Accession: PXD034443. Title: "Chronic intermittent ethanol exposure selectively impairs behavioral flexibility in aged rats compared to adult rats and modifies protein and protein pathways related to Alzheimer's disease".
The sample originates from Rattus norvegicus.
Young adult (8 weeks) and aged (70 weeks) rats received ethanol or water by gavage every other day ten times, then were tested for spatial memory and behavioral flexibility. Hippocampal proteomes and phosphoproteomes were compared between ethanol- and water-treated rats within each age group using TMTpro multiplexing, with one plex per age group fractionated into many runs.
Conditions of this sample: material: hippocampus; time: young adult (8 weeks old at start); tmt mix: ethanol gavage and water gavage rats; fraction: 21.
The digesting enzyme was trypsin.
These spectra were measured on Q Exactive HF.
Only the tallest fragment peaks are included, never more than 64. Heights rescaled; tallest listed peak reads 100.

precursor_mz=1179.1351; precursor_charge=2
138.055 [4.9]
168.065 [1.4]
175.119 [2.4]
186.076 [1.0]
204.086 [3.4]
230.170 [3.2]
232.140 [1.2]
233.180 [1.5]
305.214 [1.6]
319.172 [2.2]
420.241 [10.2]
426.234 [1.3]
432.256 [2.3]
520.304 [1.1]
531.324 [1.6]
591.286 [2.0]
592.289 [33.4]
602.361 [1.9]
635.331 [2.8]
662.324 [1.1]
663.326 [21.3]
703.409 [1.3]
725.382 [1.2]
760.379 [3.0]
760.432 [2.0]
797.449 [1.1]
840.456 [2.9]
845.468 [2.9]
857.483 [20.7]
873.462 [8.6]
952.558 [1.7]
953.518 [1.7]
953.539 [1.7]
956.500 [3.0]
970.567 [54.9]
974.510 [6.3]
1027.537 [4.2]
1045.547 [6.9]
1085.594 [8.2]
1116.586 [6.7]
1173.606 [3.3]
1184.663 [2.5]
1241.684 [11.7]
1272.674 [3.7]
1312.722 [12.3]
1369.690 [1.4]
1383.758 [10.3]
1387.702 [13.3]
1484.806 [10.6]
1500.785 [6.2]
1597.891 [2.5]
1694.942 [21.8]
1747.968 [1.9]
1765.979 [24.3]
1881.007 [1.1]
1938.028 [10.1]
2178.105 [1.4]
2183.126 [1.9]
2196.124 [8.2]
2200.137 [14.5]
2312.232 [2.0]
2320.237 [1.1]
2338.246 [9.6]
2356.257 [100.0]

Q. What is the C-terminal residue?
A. Arginine, symbol R.

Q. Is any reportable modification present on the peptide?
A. Yes, list a TMTpro tag on the N-terminus.

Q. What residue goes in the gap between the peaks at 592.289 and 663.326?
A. Gap of 71.037 observed, consistent with residue mass 71.037 for alanine (A).

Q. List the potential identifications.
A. (+304.21)-DGDAPLTAAGVDLPGTAVLSGR
Estimated probability: 0.99

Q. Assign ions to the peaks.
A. 175.119 -> y1, 232.140 -> y2, 305.214 -> whole tag, 319.172 -> y3, 420.241 -> b1, 426.234 -> internal PGTAV, 432.256 -> y4, 531.324 -> y5, 592.289 -> b3, 602.361 -> y6, 635.331 -> a4, 663.326 -> b4, 703.409 -> y7, 760.379 -> b5, 760.432 -> y8, 840.456 -> y9-NH3, 845.468 -> a6, 857.483 -> y9, 873.462 -> b6, 952.558 -> y10-H2O, 953.539 -> y10-NH3, 956.500 -> b7-H2O, 970.567 -> y10, 974.510 -> b7, 1027.537 -> b8-H2O, 1045.547 -> b8, 1085.594 -> y11, 1116.586 -> b9, 1173.606 -> b10, 1184.663 -> y12, 1241.684 -> y13, 1272.674 -> b11, 1312.722 -> y14, 1369.690 -> b12-H2O, 1383.758 -> y15, 1387.702 -> b12, 1484.806 -> y16, 1500.785 -> b13, 1597.891 -> y17, 1694.942 -> y18, 1747.968 -> y19-H2O, 1765.979 -> y19, 1881.007 -> y20, 1938.028 -> y21